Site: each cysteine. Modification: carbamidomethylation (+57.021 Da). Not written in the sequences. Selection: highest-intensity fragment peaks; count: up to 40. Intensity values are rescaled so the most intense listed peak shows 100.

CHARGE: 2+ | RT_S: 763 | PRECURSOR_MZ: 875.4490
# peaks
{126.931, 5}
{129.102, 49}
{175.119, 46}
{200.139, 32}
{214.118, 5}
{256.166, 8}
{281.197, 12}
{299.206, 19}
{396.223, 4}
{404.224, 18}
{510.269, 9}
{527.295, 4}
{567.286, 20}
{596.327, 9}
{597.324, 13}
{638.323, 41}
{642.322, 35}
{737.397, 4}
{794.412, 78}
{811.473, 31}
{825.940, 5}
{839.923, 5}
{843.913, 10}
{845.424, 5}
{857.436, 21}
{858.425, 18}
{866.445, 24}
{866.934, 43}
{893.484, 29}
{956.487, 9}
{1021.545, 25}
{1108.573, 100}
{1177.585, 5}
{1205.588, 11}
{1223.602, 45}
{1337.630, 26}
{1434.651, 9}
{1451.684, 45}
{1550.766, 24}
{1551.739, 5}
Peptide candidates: {"AKVNNN[Deamidated]SQVGVAYTQR": 0.99}
Calculated mass: 1748.8806 Da; Intensity explained: 81%; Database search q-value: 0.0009; Residues whose order the peaks leave open: T14-Q15
Marked peaks: [(175.119, "y1"), (404.224, "y3"), (567.286, "y4"), (638.323, "y5"), (737.397, "y6"), (794.412, "y7"), (893.484, "y8"), (1021.545, "y9"), (1108.573, "y10"), (1223.602, "y11"), (1337.630, "y12"), (1451.684, "y13"), (1550.766, "y14"), (839.923, "y15 2+"), (200.139, "b2"), (299.206, "b3"), (527.295, "b5"), (642.322, "b6"), (956.487, "b9"), (1205.588, "y11-H2O"), (1434.651, "y13-NH3"), (281.197, "b3-H2O"), (396.223, "b4-NH3"), (510.269, "b5-NH3"), (866.445, "parent-H2O 2+"), (866.934, "parent-NH3 2+"), (214.118, "int(VN)"), (256.166, "int(VGV)")]

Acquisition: The digestion used trypsin. Fragmentation was carried out by HCD.